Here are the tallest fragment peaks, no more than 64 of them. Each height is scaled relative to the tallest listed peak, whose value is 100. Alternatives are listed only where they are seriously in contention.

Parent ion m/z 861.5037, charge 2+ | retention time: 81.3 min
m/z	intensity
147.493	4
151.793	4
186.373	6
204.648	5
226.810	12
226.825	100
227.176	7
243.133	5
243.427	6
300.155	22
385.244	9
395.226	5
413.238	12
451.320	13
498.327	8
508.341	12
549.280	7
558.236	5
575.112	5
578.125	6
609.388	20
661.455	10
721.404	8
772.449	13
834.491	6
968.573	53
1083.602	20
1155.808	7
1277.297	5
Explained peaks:
451.320,y1
508.341,y2
609.388,y3
772.449,y4
968.573,y6
1083.602,y7
243.133,b2
300.155,b3
413.238,b4
395.226,b4-H2O
385.244,a4
227.176,internal IL
Interpretation: LEGILLDPVYTGK[+304.2071]
Confidence: 99%
Modified residues: a TMTpro tag on K13 | Calculated mass: 1720.9936 Da | Precursor error: -0.4 ppm | Bond coverage: 9 of 12 | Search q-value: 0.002 | Observed mass: 1720.993 Da | Order not fixed by the main ion series: L1-E2, P8-V9

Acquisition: The protein sample was treated with trypsin for digestion. Instrument used: Orbitrap Fusion Lumos.